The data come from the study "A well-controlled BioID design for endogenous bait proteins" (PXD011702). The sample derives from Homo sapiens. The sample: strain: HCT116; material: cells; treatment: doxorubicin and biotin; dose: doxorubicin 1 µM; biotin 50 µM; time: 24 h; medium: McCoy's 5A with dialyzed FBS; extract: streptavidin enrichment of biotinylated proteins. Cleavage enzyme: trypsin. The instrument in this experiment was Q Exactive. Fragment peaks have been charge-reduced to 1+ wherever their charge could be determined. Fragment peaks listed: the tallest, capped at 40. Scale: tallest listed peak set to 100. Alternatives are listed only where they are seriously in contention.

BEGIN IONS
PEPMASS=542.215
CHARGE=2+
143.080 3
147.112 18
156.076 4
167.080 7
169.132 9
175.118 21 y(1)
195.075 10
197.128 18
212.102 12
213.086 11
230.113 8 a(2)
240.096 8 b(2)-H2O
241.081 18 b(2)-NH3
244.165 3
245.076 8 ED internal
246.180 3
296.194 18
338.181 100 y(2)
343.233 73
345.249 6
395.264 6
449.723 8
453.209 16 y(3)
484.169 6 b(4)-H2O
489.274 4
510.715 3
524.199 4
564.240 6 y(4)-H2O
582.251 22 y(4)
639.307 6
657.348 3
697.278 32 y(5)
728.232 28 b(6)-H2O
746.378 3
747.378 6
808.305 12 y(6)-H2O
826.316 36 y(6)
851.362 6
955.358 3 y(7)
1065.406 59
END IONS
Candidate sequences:
1) QEEDEDYR [firm, 99%]
Elemental formula: C43H62N12O21; Cleavages seen: 7 of 7; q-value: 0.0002; Protein match: Zinc finger protein 512 (ZNF512, Q96ME7); Position in protein: 107-114; Organism: Homo sapiens; Neutral mass: 1082.415 Da